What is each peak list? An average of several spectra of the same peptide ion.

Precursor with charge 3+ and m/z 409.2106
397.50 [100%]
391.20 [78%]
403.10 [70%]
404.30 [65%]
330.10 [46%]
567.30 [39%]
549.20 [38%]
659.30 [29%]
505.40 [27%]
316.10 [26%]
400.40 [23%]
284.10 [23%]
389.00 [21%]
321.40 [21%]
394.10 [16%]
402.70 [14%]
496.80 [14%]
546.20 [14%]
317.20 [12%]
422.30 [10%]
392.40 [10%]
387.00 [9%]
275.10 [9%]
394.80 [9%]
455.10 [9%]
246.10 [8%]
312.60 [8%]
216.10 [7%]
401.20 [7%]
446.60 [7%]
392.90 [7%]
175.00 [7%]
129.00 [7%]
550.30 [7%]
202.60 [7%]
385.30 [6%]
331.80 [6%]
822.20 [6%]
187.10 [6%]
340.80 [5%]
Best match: SKSENLYSAAR
Certainty: confident, 99%
Calculated monoisotopic mass: 1224.6099 Da
Intensity explained: 44%
Cleavages seen: 8 of 10
Species: Escherichia coli
Stretches of unproven order: S1-K2, S3-E4
Assignments:
ion	m/z
y1	175.00
y4++	202.60
b2	216.10
y2	246.10
a3 or y5-H2O++	275.10
y5++	284.10
y3	317.20
b6-H2O++	321.40
b6++	330.10
y6-H2O++	331.80
y6++	340.80
y7++	397.50
b7-H2O++	402.70
b8++	455.10
y9-H2O++	496.80
b5	546.20
y5	567.30
b6	659.30

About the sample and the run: Sampled organism(s): Escherichia coli. Peptide fragmentation: CID. Fragments were measured at unit resolution, so match them within 0.5 m/z.